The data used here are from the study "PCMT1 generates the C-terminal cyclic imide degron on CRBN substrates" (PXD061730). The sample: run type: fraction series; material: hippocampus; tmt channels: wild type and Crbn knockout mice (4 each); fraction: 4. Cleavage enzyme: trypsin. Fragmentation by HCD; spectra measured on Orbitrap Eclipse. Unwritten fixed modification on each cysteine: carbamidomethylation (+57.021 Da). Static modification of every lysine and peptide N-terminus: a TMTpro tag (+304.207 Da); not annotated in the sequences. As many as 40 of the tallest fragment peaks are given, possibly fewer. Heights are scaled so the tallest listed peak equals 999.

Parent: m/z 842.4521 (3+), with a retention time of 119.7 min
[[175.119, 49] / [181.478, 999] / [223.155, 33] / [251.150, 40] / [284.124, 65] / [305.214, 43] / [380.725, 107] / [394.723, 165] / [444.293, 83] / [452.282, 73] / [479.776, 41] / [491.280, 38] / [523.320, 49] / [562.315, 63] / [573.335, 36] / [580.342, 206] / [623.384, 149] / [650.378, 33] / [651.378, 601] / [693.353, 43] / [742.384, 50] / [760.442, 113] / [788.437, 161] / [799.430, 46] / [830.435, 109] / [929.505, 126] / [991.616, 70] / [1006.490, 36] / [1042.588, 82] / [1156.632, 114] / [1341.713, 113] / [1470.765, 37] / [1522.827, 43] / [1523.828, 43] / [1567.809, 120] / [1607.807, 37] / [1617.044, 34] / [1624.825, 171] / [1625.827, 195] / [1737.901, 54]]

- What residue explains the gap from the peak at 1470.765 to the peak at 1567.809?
  The gap equals 97.044 and corresponds to proline (P), which has a residue mass of 97.053.

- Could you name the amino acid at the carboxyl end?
  Arginine, i.e. R.

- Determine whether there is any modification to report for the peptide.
  None to report.

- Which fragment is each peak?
  175.119  y1
223.155  HL-CO internal
251.150  HL internal
284.124  GPE internal
305.214  whole tag
394.723  b5(2+)
444.293  y4
452.282  b1
479.776  b7(2+)
523.320  b2
573.335  y5
580.342  b3
623.384  a4
651.378  b4
742.384  b12(2+)
760.442  a5
788.437  b5
830.435  y7
929.505  y8
1042.588  y9
1156.632  y10
1341.713  y12
1470.765  y13
1567.809  y14
1607.807  y15-NH3
1624.825  y15
1625.827  y15 isotope
1737.901  y16

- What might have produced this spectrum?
  FAGAHLGPEGQNLVQEEVVAR - 99%

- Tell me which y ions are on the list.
  y1, y4, y5, y7, y8, y9, y10, y12, y13, y14, y15 and y16.

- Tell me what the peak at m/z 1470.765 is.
  The ion observed at m/z 1470.765 is y13. It represents the last 13 residues (EGQNLVQEEVVAR), charge 1+.

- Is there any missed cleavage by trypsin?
  Zero.

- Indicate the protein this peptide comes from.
  tRNA-dihydrouridine(47) synthase [NAD(P)(+)]-like (Dus3l, Q91XI1, Mus musculus), residues 168 to 188.